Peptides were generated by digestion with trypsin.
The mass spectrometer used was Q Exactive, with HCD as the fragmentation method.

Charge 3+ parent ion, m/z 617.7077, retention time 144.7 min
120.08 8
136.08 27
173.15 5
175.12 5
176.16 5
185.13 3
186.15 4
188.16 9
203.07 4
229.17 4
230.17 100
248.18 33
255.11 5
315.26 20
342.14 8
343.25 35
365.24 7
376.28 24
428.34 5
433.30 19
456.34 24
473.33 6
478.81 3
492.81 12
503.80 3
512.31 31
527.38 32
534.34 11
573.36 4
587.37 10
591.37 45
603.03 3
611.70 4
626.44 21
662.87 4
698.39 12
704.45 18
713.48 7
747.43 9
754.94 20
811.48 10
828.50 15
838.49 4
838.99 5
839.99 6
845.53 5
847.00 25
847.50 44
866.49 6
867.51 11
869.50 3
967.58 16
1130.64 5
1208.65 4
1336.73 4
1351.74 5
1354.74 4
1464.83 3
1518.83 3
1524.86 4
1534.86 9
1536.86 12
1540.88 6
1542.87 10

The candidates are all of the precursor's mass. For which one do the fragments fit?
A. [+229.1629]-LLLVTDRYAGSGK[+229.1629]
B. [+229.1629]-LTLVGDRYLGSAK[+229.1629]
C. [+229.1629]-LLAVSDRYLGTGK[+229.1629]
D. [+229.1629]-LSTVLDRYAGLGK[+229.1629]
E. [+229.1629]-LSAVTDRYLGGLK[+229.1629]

The answer is C, [+229.1629]-LLAVSDRYLGTGK[+229.1629]. Number of matched b and y ions: 6 for A, 11 for B, 17 for C, 4 for D and 3 for E.

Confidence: high
Peak identities: 376.28 [y(1)]; 433.30 [y(2)]; 534.34 [y(3)]; 591.37 [y(4)]; 704.45 [y(5)]; 867.51 [y(6)]; 512.31 [y(7)^2+]; 662.87 [y(10)^2+]; 698.39 [y(11)^2+]; 754.94 [y(12)^2+]; 343.25 [b(1)]; 456.34 [b(2)]; 527.38 [b(3)]; 626.44 [b(4)]; 713.48 [b(5)]; 828.50 [b(6)]; 492.81 [b(7)^2+]; 573.36 [y(4)-H2O]; 503.80 [y(7)-NH3^2+]; 1208.65 [y(9)-NH3]; 967.58 [b(7)-NH3]; 1130.64 [b(8)-NH3]; 315.26 [a(1)]; 428.34 [a(2)]; 611.70 [precursor-H2O^3+]; 185.13 [internal-LA]; 203.07 [internal-SD]; 136.08 [imm. Y]; 230.17 [intact tag]